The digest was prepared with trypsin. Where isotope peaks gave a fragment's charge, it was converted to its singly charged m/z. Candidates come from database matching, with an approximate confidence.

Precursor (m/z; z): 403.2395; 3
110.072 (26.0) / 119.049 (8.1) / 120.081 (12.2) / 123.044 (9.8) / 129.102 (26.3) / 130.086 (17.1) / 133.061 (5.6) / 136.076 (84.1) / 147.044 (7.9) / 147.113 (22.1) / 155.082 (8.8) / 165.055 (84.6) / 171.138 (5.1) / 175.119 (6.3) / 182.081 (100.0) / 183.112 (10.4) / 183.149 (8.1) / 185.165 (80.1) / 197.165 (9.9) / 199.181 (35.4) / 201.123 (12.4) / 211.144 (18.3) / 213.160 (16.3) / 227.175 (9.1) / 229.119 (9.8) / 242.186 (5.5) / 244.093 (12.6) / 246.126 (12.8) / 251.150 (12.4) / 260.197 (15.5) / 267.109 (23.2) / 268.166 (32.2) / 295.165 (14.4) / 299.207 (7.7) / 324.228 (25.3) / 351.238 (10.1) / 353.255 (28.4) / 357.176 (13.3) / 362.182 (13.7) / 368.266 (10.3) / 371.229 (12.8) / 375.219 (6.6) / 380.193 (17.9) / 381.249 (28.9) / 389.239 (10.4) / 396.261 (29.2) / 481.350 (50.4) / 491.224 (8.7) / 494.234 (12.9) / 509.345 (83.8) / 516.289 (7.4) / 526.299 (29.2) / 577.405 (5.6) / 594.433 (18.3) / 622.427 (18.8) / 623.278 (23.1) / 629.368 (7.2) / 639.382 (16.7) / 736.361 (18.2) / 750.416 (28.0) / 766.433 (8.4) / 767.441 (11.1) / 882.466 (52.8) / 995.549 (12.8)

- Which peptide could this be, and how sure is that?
  VLLDQLHELK (confident)

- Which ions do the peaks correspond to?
  110.072	H immonium
129.102	y1-H2O
130.086	y1-NH3
147.113	y1
185.165	a2
213.160	b2
242.186	y2-H2O
260.197	y2
357.176	internal-LDQ
362.182	internal-LHE-H2O
371.229	y3-H2O
375.219	y6-H2O++
380.193	internal-LHE
389.239	y3
494.234	internal-DQLH
526.299	y4
639.382	y5
750.416	y6-NH3
767.441	y6
882.466	y7
995.549	y8

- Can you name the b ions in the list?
  b2.

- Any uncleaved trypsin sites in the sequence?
  No site was missed.